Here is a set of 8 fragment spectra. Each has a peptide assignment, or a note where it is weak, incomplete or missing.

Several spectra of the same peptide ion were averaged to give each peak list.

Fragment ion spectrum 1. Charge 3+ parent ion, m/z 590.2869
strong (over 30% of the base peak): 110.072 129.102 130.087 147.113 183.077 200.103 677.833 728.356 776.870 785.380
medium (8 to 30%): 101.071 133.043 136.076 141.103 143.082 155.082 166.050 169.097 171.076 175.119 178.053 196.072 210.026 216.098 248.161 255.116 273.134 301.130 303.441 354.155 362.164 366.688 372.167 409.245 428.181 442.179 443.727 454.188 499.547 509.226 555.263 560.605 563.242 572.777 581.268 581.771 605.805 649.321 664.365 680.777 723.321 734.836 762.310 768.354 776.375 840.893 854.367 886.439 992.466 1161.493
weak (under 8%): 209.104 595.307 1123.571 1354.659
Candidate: AQNTGSSGEYREQITK
Match confidence: confident
Matched peaks: 101.071 (Imm-Q); 129.102 (y1-H2O); 130.087 (y1-NH3); 136.076 (Imm-Y); 147.113 (y1); 183.077 (b2-NH3); 200.103 (b2); 216.098 (int NT); 248.161 (y2); 605.805 (y10^2); 649.321 (y11^2); 677.833 (y12^2); 728.356 (y13^2); 776.375 (y14-H2O^2); 776.870 (y14-NH3^2); 785.380 (y14^2); 840.893 (y15-NH3^2); 1123.571 (y9); 1354.659 (y12)

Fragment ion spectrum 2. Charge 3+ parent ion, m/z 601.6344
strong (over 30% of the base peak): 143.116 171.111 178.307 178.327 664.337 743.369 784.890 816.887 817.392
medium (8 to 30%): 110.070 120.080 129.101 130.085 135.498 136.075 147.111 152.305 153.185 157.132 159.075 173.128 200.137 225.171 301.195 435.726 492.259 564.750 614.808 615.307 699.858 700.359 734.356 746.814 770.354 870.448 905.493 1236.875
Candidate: AVM(ox)SAVNMLPESERPR
Match confidence: fairly confident
Matched peaks: 143.116 (a2); 159.075 (int SA); 171.111 (b2); 435.726 (y7^2); 492.259 (y8^2); 614.808 (y10^2); 664.337 (y11^2); 699.858 (y12^2); 700.359 (y12^2 13C); 734.356 (y13-H2O^2); 743.369 (y13^2); 784.890 (y14-CH4SO^2); 816.887 (y14^2); 817.392 (y14^2 13C); 870.448 (y7)

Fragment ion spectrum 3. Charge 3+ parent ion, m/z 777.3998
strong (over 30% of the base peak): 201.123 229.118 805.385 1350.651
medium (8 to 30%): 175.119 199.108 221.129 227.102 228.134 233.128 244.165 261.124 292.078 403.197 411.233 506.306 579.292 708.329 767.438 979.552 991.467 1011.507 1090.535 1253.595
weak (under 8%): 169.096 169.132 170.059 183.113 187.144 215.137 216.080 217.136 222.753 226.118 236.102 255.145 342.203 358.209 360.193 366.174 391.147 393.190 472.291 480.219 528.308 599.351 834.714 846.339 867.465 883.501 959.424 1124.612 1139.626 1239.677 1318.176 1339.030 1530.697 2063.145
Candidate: DILN(deam)PANKLPYVWPESVSMR
Match confidence: tentative
Alternative assignments: DILNPAN(deam)KLPYVWPESVSMR (tentative)
Matched peaks under the best match: 169.096 (int PA); 175.119 (y1); 199.108 (int PE-CO); 201.123 (a2); 227.102 (int PE); 229.118 (b2); 233.128 (int PY-CO); 261.124 (int PY); 342.203 (b3); 360.193 (int PYV); 393.190 (y3); 403.197 (y7^2); 411.233 (int PANK); 579.292 (y5); 708.329 (y6); 805.385 (y7); 867.465 (b8); 991.467 (y8); 1090.535 (y9); 1253.595 (y10); 1350.651 (y11)

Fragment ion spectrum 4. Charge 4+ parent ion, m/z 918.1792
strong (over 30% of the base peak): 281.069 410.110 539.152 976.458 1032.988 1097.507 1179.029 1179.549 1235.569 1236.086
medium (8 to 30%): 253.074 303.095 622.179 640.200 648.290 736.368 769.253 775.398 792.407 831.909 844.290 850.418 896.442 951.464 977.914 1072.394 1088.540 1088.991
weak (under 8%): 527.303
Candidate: C(pyrocam)HEETFGLDKLYELC(cam)EIAREELTNGGYNIGR
Match confidence: confident
Matched peaks: 253.074 (a2); 281.069 (b2); 410.110 (b3); 539.152 (b4); 622.179 (b5-H2O); 640.200 (b5); 648.290 (b11-H2O^2); 736.368 (y7); 769.253 (b6-H2O); 775.398 (y14^2); 831.909 (y15^2); 844.290 (b7); 850.418 (y8); 896.442 (y16^2); 951.464 (y9); 976.458 (y17^2); 1032.988 (y18^2); 1072.394 (b9); 1088.540 (y19-H2O^2); 1088.991 (y19-NH3^2); 1097.507 (y19^2); 1179.029 (y20^2); 1179.549 (y20^2 13C); 1235.569 (y21^2); 1236.086 (y21^2 13C)

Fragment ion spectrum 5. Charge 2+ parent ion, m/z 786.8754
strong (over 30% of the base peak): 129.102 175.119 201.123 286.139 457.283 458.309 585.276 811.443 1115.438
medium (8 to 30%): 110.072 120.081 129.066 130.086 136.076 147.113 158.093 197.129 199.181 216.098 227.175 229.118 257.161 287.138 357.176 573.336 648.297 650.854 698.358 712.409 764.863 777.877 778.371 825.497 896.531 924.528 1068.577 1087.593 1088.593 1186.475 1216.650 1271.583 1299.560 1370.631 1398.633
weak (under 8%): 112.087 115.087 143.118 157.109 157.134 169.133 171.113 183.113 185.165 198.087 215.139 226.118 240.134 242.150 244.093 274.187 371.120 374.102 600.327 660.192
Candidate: C(pyrocam)ETNGDAIRDALVR
Match confidence: confident
Matched peaks: 112.087 (Imm-R-NH3); 157.109 (y1-H2O); 158.093 (y1-NH3); 175.119 (y1); 198.087 (int TN-H2O); 216.098 (int TN); 244.093 (int GDA); 257.161 (y2-NH3); 274.187 (y2); 357.176 (int GDAI); 374.102 (b3); 457.283 (y8^2); 458.309 (y4); 573.336 (y5); 600.327 (y11^2); 650.854 (y12^2); 660.192 (b6); 712.409 (y6-NH3); 777.877 (precursor-H2O^2); 778.371 (precursor-H2O^2 13C); 825.497 (y7-NH3); 896.531 (y8-NH3); 1068.577 (y10-NH3); 1115.438 (b10); 1186.475 (b11); 1271.583 (a12); 1299.560 (b12); 1370.631 (a13); 1398.633 (b13)

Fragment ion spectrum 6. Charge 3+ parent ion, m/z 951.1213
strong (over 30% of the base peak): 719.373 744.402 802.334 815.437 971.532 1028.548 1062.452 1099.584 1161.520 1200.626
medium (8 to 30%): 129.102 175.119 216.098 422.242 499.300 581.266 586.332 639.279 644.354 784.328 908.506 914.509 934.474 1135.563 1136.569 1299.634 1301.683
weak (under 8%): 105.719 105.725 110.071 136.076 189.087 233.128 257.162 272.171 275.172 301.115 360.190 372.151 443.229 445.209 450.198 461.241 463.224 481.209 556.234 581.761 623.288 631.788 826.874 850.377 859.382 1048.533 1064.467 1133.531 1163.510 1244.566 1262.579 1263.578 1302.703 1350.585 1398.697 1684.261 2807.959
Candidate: DIDHGTYPYVTSSNTTAGGVATGSGLGPR
Match confidence: confident
Matched peaks: 110.071 (Imm-H); 136.076 (Imm-Y); 175.119 (y1); 189.087 (int TS); 216.098 (int NT); 272.171 (y2); 360.190 (int PYV); 450.198 (b8^2); 461.241 (int PYVT); 481.209 (b4); 499.300 (y5); 581.266 (b10^2); 581.761 (b10^2 13C); 586.332 (y6); 631.788 (b11^2); 639.279 (b6); 744.402 (y8); 784.328 (b7-H2O); 802.334 (b7); 815.437 (y9); 914.509 (y10); 971.532 (y11); 1028.548 (y12); 1062.452 (b9); 1099.584 (y13); 1133.531 (b23^2); 1161.520 (b10); 1200.626 (y14); 1244.566 (b11-H2O); 1262.579 (b11); 1263.578 (b11 13C); 1301.683 (y15); 1302.703 (y15 13C); 1398.697 (y16-NH3)

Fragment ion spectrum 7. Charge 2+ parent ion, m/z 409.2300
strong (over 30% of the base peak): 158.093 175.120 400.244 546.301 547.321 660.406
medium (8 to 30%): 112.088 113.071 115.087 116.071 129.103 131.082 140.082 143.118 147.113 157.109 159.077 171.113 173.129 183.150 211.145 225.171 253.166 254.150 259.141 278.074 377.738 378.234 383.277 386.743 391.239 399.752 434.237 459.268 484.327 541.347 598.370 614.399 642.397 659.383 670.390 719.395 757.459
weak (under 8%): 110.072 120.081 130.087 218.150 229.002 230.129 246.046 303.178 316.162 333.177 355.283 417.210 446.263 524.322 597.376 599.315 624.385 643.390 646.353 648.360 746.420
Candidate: ASISGVQR
Match confidence: confident
Matched peaks: 112.088 (Imm-R-NH3); 131.082 (a2); 157.109 (y1-H2O); 158.093 (y1-NH3); 159.077 (b2); 175.120 (y1); 254.150 (b3-H2O); 303.178 (y2); 459.268 (y4); 546.301 (y5); 659.383 (y6); 746.420 (y7)

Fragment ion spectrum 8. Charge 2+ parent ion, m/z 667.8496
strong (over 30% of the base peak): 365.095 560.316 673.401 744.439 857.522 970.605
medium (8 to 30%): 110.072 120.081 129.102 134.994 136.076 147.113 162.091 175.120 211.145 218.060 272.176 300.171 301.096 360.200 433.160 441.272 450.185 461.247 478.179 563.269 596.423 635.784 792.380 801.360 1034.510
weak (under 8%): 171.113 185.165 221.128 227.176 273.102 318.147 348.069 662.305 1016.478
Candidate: C(cam)GM(ox)LLALVTGQR
Match confidence: confident
Matched peaks: 175.120 (y1); 218.060 (b2); 227.176 (int LL); 301.096 (b3-CH4SO); 318.147 (int GM(ox)L); 360.200 (y3); 365.095 (b3); 450.185 (a4); 461.247 (y4); 478.179 (b4); 560.316 (y5); 662.305 (b6); 673.401 (y6); 744.439 (y7); 857.522 (y8); 970.605 (y9)

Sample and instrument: Sample source (organism): Escherichia coli. Fragmentation used: HCD.